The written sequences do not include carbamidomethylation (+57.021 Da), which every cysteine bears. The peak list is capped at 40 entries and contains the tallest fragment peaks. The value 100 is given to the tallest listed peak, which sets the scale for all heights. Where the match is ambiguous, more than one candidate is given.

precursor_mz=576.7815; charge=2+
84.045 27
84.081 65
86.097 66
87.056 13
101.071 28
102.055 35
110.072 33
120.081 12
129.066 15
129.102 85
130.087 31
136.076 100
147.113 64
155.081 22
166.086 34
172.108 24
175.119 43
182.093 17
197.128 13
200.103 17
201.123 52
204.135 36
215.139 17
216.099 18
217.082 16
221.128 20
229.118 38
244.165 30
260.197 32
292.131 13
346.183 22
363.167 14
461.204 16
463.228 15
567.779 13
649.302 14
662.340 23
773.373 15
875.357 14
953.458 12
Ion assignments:
y1: 147.113
y2: 260.197
y6: 662.340
y8: 953.458
b2: 200.103
b3: 363.167
y1-H2O: 129.102
y1-NH3: 130.087
y7-NH3: 773.373
b2-H2O: 182.093
b8-H2O: 875.357
a1: 101.071
a2: 172.108
precursor-H2O++: 567.779
internal-DL-CO: 201.123
internal-ES: 217.082
internal-DL: 229.118
internal-YQ: 292.131
Imm-E-H2O: 84.045
Imm-K-NH3: 84.081
Imm-L/I: 86.097
Imm-E: 102.055
Imm-Y: 136.076
Proposed peptide: QAYQAESDLK
Estimated confidence: almost certain, 99%
PTMs: none | Calculated mass: 1151.5459 Da | Precursor error: +2.2 ppm | Share of listed intensity explained: 68% | Protein: Ubiquitin-like domain-containing protein (tag-353, Q93559) | Species: Caenorhabditis elegans

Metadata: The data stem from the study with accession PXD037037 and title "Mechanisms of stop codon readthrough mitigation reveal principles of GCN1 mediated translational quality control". The study covers Caenorhabditis elegans and Homo sapiens. The protease used was trypsin. Instrument: Q Exactive HF (fragmentation by HCD).